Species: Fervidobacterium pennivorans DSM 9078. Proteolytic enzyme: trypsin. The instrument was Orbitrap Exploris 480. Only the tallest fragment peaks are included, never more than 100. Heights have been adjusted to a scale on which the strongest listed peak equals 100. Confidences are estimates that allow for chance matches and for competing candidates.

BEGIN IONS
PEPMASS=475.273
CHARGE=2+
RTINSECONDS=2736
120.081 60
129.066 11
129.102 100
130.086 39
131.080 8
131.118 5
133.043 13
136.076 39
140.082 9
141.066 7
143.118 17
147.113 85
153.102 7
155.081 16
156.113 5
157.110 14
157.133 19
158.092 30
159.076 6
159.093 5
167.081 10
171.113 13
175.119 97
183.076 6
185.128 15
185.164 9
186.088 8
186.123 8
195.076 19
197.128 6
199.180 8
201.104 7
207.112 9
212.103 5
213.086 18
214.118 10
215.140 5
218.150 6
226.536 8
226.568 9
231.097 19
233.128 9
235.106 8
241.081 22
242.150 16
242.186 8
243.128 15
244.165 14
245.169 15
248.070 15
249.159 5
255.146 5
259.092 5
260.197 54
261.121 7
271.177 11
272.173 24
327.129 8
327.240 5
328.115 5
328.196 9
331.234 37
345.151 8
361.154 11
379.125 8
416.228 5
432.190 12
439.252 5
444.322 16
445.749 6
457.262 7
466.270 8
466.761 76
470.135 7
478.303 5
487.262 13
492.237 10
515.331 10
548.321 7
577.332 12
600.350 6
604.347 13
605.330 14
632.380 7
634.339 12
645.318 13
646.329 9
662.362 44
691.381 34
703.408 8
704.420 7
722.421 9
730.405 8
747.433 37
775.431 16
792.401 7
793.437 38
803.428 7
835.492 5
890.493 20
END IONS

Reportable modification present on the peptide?
The answer is no.

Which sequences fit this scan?
#1 RMFGIGIR, 0.98

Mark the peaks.
175.119 = y1+ | 466.761 = precursor-NH3++ | 120.081 = imm F | 793.437 = y7+ | 747.433 = a7+ | 158.092 = y1-NH3+ | 775.431 = b7+ | 157.110 = y1-H2O+ | 605.330 = b5+ | 645.318 = b6-NH3+ | 577.332 = a5+ | 271.177 = y2-NH3+ | 492.237 = b4+ | 515.331 = y5+ | 328.196 = y3-NH3+ | 466.270 = precursor-H2O++

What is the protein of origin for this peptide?
Zn-dependent protease-like protein (Ferpe_1909, H9UEL5), residues 51 to 58.